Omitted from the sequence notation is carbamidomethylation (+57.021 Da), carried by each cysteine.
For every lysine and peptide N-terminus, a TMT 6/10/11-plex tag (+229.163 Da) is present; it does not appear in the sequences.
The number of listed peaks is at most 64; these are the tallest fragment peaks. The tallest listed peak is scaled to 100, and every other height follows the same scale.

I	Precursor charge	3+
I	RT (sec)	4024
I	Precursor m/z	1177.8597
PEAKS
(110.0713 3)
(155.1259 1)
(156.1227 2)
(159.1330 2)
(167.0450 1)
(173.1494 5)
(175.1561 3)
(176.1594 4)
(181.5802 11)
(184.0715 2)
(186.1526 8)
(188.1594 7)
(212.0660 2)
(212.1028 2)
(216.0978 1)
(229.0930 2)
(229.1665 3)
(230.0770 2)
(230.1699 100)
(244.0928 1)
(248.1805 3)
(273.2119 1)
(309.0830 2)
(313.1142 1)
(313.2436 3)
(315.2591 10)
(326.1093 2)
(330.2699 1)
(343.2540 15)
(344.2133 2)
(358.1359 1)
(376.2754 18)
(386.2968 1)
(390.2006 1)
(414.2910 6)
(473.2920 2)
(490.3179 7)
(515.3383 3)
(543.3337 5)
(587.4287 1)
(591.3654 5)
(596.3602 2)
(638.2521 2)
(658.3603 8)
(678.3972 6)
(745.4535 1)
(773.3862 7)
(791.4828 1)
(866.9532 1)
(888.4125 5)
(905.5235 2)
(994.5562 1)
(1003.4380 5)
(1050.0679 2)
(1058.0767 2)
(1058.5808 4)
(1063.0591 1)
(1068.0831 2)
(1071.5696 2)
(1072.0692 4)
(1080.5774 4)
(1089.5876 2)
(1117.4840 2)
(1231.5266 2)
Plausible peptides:
- LAEDDDDNNNNNERFPNS(ph)NENISTNK, secure, 99%
Elemental formula: C134[13C]8H222N41[15N]2O60P; Intensity explained: 66%; Organism: Plasmodium falciparum; Observed mass: 3530.557 Da; Residues the ladder does not order: N10-E20
Annotation: cleaved tag (230.1699), a1 (315.2591), b1 (343.2540), NNE internal (358.1359), y1 (376.2754), a2 (386.2968), b2 (414.2910), y2-NH3 (473.2920), y2 (490.3179), a3 (515.3383), b3 (543.3337), y3 (591.3654), b4 (658.3603), y4 (678.3972), b5 (773.3862), y5 (791.4828), b6 (888.4125), y6 (905.5235), b7 (1003.4380), b8 (1117.4840), b9 (1231.5266)

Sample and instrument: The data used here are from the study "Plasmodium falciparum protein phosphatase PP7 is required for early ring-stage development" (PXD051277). Organism(s): Plasmodium falciparum 3D7. Conditions of this sample: strain: 3D7 DiCre PP7-HA:loxP; material: schizonts (saponin-lysed parasite pellet); medium: RPMI 1640 with Albumax II in human erythrocytes; extract: SMOAC phosphopeptide enrichment, basic reversed-phase fractionation; tmt channels: vehicle (DMSO) vs rapamycin-induced PP7 disruption, 5 each; fraction: fraction 4. Digestion enzyme: trypsin. MS instrument: Orbitrap Eclipse | fragmentation: HCD.